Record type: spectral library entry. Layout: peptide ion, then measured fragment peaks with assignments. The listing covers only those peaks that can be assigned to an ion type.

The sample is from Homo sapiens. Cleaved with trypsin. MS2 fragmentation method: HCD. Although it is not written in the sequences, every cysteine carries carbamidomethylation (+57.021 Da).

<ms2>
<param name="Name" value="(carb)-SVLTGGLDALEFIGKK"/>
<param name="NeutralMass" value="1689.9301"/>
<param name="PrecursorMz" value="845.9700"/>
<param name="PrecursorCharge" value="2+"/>
<m_z>120.081 129.102 130.086 147.112 185.129 185.165 186.124 187.142 212.103 213.160 215.139 228.134 229.118 230.113 315.203 329.183 332.229 343.197 444.246 445.314 558.290 592.382 624.356 721.423 834.514 905.546 1020.571 1133.661 1190.670 1247.696 1348.732</m_z>
<rel>15 17 5 4 3 4 13 3 100 3 7 43 3 69 6 3 26 34 4 13 4 20 4 13 4 13 14 6 6 29 30</rel>
<label>"Imm-F" "y1-H2O" "y1-NH3" "y1" "internal-AL" "internal-VL-CO" "internal-GK" "internal-LT-CO" "b2-H2O" "internal-VL" "internal-LT" "internal-GGL" "internal-LD" "b2" "a3" "internal-LTGG" "y3" "b3" "b4" "y4" "b6" "y5" "y12^2" "y6" "y7" "y8" "y9" "y10" "y11" "y12" "y13"</label>
</ms2>
Estimated confidence: 99%

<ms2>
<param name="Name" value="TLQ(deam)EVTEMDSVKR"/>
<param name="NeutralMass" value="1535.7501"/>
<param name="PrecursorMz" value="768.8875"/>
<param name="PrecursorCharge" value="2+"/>
<m_z>102.056 175.120 187.145 201.125 215.140 231.099 241.083 243.135 259.094 303.215 326.173 344.183 358.163 372.178 455.217 473.227 489.317 532.776 544.301 554.286 572.295 597.299 604.345 652.815 661.820 735.385 759.883 760.381 864.429 965.478 1064.546 1193.591 1304.622 1322.633</m_z>
<rel>8 22 100 6 56 8 8 7 26 6 7 22 8 6 6 30 18 7 5 5 5 6 10 8 18 23 9 12 28 94 37 29 6 38</rel>
<label>"Imm-E" "y1" "a2" "internal-VT" "b2" "internal-TE" "internal-Q(deam)E-H2O" "internal-LQ(deam)" "internal-Q(deam)E" "y2" "b3-H2O" "b3" "internal-Q(deam)EV" "internal-LQ(deam)E" "b4-H2O" "b4" "y4" "y9^2" "a5" "b5-H2O" "b5" "y10^2" "y5" "y11-H2O^2" "y11^2" "y6" "parent-H2O^2" "parent-H2O^2 13C" "y7" "y8" "y9" "y10" "y11-H2O" "y11"</label>
</ms2>
Estimated confidence: 99%

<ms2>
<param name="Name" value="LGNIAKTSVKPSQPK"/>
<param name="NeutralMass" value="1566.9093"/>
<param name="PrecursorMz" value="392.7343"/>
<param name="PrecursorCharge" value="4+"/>
<m_z>101.071 101.107 129.102 130.086 143.118 147.113 171.112 226.154 244.165 257.160 278.658 285.155 295.140 313.150 342.702 354.212 355.197 356.193 370.243 398.238 416.250 459.253 469.271 485.615 486.281 550.328 556.308 585.844 642.387 684.403 783.466 971.551</m_z>
<rel>6 3 100 5 3 6 5 7 26 5 15 15 10 9 5 3 5 3 3 3 3 7 3 8 9 8 50 22 6 8 3 10</rel>
<label>"Imm-Q" "Imm-K" "y1-H2O" "y1-NH3" "a2" "y1" "b2" "y2-H2O" "y2" "a3" "y5^2" "b3" "internal-PSQ-H2O" "internal-PSQ" "y6^2" "y3-H2O" "y3-NH3" "internal-GNIA" "a4" "b4" "internal-KTSV" "y4" "b5" "y14^3" "y9^2" "y10^2" "y5" "y11^2" "y12^2" "y6" "y7" "y9"</label>
</ms2>
Estimated confidence: 99%